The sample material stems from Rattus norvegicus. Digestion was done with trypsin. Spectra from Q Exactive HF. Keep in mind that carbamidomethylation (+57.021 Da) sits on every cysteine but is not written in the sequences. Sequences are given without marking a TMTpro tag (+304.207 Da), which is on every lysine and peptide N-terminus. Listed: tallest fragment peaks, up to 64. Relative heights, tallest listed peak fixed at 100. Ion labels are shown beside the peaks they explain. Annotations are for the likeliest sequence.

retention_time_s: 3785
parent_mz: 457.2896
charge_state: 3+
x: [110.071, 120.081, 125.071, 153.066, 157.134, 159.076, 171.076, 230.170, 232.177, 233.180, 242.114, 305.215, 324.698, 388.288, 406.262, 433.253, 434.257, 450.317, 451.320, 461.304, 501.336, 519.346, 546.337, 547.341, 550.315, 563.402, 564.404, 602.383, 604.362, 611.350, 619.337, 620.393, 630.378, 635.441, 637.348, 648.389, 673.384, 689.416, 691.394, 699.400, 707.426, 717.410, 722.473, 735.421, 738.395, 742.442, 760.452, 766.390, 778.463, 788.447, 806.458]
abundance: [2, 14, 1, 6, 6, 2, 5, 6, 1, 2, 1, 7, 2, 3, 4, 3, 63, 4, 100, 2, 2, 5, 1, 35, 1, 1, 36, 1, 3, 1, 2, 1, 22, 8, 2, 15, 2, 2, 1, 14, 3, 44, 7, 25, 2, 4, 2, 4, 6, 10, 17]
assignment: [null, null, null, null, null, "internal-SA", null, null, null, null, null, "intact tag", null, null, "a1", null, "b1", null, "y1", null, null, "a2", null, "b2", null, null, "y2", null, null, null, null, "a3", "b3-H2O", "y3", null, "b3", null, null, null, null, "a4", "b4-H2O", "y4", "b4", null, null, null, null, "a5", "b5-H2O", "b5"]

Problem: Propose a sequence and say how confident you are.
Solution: EITSAIK
Assignment confidence: 99%

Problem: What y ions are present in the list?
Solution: y1, y2, y3 and y4.

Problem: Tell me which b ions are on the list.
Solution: b1, b2, b3, b4 and b5.

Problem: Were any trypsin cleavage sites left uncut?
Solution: No, none.